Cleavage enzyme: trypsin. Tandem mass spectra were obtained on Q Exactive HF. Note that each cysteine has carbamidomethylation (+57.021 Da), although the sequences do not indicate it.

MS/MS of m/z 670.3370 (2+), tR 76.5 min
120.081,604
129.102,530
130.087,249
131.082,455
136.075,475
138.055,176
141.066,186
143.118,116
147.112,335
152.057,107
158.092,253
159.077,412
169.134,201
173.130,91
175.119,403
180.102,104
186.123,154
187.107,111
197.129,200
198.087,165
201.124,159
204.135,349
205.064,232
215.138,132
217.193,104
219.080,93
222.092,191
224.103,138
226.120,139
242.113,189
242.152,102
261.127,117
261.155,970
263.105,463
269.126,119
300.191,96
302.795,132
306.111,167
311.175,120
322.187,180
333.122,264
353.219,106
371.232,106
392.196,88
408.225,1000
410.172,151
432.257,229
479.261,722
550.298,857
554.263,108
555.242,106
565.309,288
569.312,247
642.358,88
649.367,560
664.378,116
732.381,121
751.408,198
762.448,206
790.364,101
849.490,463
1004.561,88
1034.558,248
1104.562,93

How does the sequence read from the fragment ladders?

Neutral mass 1338.659 Da (precursor m/z 670.3370, 2+).

Take water plus a proton (19.018) as the start and read the y series from the C-terminus:
y1 147.112: +128.094 = K
y2 204.135: +57.023 = G
y3 261.155: +57.020 = G
y4 408.225: +147.070 = F
y5 479.261: +71.036 = A
y6 550.298: +71.037 = A
y7 649.367: +99.069 = V
y8 762.448: +113.081 = L/I
y9 849.490: +87.042 = S
y11 1034.558: +185.068 = maybe A + N, or G + Q; order not shown
Difference between MH+ and the last y ion: 305.11 = a gap, left open

b ladder, starting at 1.007 for a proton, read from the N-terminus:
b2 159.077: +158.070 = maybe A + S, or G + T; order not shown
b3 306.111: +147.034 = M(+15.99)
b ion 790.364: +484.253 = a gap, left open

These steps get as far as [158.070]M[Oxidation][185.068]SLVAAFGGK, leaving the gaps open. L stands for leucine or isoleucine, which have the same mass.

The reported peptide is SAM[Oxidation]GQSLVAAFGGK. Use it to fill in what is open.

SA accounts for the 158.070 gap (calc. 158.069).
GQ accounts for the 185.068 gap (calc. 185.080).
The peptide's calculated mass is 1338.660 Da.

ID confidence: 99%
Peak assignments: 408.225 y4 | 261.155 y3 | 550.298 y6 | 479.261 y5 | 120.081 imm F | 649.367 y7 | 129.102 y1-H2O | 849.490 y9 | 131.082 a2 | 159.077 b2 | 204.135 y2 | 147.112 y1 | 333.122 int M[Oxidation]GQ | 130.087 y1-NH3 | 1034.558 y11 | 205.064 int M[Oxidation]G | 762.448 y8 | 242.113 b3-CH4SO | 141.066 b2-H2O | 306.111 b3 | 201.124 int SL | 186.123 y2-H2O | 187.107 y2-NH3 | 371.232 int SLVA | 242.152 int VAA | 790.364 b8 | 300.191 int SLV | 219.080 int AM[Oxidation] | 173.130 int SL-CO